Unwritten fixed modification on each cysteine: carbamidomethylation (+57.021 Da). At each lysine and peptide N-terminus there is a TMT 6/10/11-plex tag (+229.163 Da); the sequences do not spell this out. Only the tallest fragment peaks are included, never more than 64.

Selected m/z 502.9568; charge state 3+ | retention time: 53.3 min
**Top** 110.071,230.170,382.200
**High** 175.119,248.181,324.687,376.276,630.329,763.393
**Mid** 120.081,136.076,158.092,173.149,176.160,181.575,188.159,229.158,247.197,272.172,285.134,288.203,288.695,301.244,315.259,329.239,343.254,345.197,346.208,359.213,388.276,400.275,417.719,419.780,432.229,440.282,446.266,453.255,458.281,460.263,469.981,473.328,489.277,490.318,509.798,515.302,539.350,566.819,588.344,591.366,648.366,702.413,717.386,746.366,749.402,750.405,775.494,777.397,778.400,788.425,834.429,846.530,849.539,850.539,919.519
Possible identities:
1. ARVYAEVNSLR, probability 0.99
Modified residues: only the fixed ones; Formula: C63[13C]4H112N19[15N]O19; Theoretical neutral mass: 1505.8517 Da; Precursor mass error: -2.1 ppm; Intensity explained: 31%; Bonds covered: 8 of 10; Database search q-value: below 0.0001; Protein's organism: Mus musculus
Assigned peaks:
136.076,imm Y
158.092,y1-NH3
175.119,y1
229.158,b2²⁺
230.170,tag ion
288.203,y2
440.282,b2-NH3
460.263,b6²⁺
489.277,y4
509.798,b7²⁺
539.350,b3-NH3
566.819,b8²⁺
588.344,y5
702.413,b4-NH3
717.386,y6
788.425,y7
919.519,b6

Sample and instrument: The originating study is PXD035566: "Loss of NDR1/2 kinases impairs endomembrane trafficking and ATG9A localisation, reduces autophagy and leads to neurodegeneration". Origin (species): Mus musculus. Sample details: strain: C57BL/6J background; material: hippocampus; time: postnatal day 20; extract: total proteome (phospho-enrichment flow-through), high-pH reversed-phase fraction; tmt mix: 5 control and 5 Ndr1/2 double knockout hippocampi; fraction: high-pH fraction 4. The sample was digested using trypsin. Instrument: Orbitrap Eclipse (fragmentation by HCD).